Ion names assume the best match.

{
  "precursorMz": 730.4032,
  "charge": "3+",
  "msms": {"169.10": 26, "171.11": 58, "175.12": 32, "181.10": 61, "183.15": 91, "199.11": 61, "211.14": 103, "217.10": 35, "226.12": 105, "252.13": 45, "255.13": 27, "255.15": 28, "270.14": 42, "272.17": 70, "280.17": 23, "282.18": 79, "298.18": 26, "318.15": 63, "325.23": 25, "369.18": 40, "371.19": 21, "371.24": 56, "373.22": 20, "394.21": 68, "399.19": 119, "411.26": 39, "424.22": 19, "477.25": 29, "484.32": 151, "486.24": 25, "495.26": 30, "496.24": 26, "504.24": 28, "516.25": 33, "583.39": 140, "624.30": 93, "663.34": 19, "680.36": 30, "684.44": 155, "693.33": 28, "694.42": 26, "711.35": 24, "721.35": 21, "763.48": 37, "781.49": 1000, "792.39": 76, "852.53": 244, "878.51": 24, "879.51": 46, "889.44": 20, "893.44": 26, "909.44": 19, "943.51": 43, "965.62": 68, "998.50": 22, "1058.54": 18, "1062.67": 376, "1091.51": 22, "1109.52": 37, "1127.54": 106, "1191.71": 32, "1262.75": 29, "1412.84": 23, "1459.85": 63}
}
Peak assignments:
mz,ion
175.12,y1 +R
272.17,y2 +P
371.24,y3 +V
484.32,y4 +L
583.39,y5 +V
684.44,y6 +T
781.49,y7 +P
852.53,y8 +A
965.62,y9 +L
1062.67,y10 +P
1191.71,y11 +E
1262.75,y12 +A
504.24,b5
998.50,b10
1127.54,b11 +E
255.15,y2-NH3
763.48,y7-H2O
217.10,b2-H2O
318.15,b3-H2O
486.24,b5-H2O
711.35,b7-H2O
909.44,b9-H2O
1109.52,b11-H2O
169.10,internal PA
171.11,internal TP-CO
181.10,internal TP-H2O
183.15,internal PL-CO
199.11,internal TP
211.14,internal PL
226.12,internal PQ
252.13,internal TPA-H2O
270.14,internal TPA
280.17,internal PTV-H2O
282.18,internal PLA
298.18,internal PTV
394.21,internal PAPQ
399.19,internal PTAE
411.26,internal PTVL
424.22,internal PQPT
495.26,internal PQPTA
496.24,internal PTAEP
624.30,internal PQPTAE
Proposed peptides:
#1 FSTPAPQPTAEPLAPTVLVPR (very strong, 99%)
PTMs: none | Monoisotopic mass: 2188.1892 Da | Error: -0.7 ppm | Explained intensity: 85% | Source protein: Synaptopodin 2-like protein (Synpo2l, Q8BWB1) | Protein's organism: Mus musculus | Measured neutral mass: 2188.188 Da | Order not shown by the fragments: F1-A5, P6-T9

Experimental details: Species listed for the study: Homo sapiens and Mus musculus. C2 myotube lysate incubated with Ni-NTA beads carrying His-tagged FLNc d1-3 or d18-21; elution in Laemmli buffer, SDS-PAGE, one band per lane, in-gel tryptic digest; nano-LC (µPAC C18, 1 h gradient) on Q Exactive Plus, HCD. The sample: strain: C2 myotubes; material: myotube lysate pull-down eluate (gel band). Protease used: trypsin. The peak lists were processed by MaxQuant, which moves fragments of known charge to their 1+ m/z.